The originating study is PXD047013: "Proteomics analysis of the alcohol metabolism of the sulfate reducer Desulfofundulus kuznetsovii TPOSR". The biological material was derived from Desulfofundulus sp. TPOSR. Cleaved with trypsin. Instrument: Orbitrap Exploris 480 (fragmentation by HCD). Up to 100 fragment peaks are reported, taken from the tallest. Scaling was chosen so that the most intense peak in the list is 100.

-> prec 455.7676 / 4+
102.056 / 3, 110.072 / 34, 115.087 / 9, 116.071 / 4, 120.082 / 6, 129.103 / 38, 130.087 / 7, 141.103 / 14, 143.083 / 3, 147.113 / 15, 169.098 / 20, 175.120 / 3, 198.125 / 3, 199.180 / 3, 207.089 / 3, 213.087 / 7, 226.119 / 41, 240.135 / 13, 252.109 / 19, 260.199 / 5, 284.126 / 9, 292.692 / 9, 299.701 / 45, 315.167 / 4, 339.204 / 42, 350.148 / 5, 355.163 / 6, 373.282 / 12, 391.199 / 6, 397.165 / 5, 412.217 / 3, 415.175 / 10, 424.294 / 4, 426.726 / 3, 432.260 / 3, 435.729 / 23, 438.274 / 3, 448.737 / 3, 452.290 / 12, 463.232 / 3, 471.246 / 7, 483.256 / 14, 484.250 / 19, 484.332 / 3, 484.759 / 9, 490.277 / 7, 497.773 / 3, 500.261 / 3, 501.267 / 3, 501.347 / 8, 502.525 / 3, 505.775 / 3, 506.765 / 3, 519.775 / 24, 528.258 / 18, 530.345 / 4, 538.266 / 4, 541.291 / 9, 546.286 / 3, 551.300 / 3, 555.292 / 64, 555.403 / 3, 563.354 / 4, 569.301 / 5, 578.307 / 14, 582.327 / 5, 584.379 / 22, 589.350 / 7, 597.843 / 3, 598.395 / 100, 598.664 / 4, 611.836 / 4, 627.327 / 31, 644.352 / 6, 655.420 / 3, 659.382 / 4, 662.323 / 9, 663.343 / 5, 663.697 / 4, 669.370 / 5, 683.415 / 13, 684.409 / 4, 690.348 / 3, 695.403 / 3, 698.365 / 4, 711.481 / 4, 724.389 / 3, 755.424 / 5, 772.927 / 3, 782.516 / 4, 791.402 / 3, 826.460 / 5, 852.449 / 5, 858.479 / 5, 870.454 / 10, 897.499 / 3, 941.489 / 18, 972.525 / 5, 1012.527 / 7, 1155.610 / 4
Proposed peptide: HNYLVKDPAALPQIIK
ID confidence: high
Alternative assignments: none
Elemental formula: C85H138N22O22
Precursor error: +3.1 ppm
Matched intensity: 70%
Backbone bonds with an ion: 14 of 15
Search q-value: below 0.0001
Measured neutral mass: 1819.041 Da
Stretches of unproven order: H1-N2
What each peak is: 110.072 immonium H; 115.087 int(AA-CO); 129.103 y1-H2O; 130.087 y1-NH3; 141.103 int(PA-CO); 143.083 int(AA); 147.113 y1; 169.098 int(PA); 198.125 int(PQ-CO); 213.087 int(DP); 226.119 int(PQ); 240.135 int(PAA); 252.109 b2; 260.199 y2; 284.126 int(DPA); 299.701 y5++; 339.204 int(LPQ); 355.163 int(DPAA); 373.282 y3; 391.199 int(NYL); 397.165 b3-H2O; 415.175 b3; 426.726 b7-H2O++; 435.729 b7++; 452.290 int(LPQI); 483.256 b13+++; 484.250 b8++; 500.261 a4; 501.347 y4; 519.775 b9++; 528.258 b4; 546.286 b10-H2O++; 555.292 b10++; 598.395 y5; 611.836 b11++; 627.327 b5; 711.481 y6; 724.389 b13++; 755.424 b6; 782.516 y7; 852.449 b7-H2O; 870.454 b7